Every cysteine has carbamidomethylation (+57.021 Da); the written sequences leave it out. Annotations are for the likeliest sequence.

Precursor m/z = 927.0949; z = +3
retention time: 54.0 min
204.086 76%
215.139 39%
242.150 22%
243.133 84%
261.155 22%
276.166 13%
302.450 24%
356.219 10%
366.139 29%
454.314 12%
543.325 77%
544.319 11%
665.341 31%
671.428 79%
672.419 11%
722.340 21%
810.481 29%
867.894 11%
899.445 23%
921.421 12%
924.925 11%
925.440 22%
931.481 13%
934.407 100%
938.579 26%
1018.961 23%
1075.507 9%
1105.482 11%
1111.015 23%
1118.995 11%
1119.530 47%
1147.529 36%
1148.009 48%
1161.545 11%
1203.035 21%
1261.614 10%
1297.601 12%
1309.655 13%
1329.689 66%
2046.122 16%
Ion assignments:
| m/z | ion |
|---|---|
| 261.155 | y2 |
| 931.481 | y8 |
| 1119.530 | y10 |
| 1329.689 | y12 |
| 665.341 | y12++ |
| 867.894 | y16++ |
| 925.440 | y17++ |
| 1148.009 | y21++ |
| 243.133 | b2 |
| 356.219 | b3 |
| 1203.035 | y22-H2O++ |
| 215.139 | a2 |
Rank 1: LELQGCEVN[Deamidated]GCSTPLGMENGKIENK selected as M+1
Estimated probability: 70%
Lower-ranked matches: LELQ[Deamidated]GCEVNGCSTPLGMENGKIENK selected as M+1 (prob. 15%); something unlisted (prob. 15%)
Protein: Coagulation factor V (F5, P12259) | Position in protein: 2056-2080 | Observed mass: 2778.263 Da (M+1 peak)

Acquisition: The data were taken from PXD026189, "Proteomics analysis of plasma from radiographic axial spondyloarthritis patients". The origin of the sample is Homo sapiens. Sample conditions: material: depleted plasma; treatment: adalimumab; clinical group: axial spondyloarthritis, responder. Digest: trypsin. The data come from Q Exactive HF.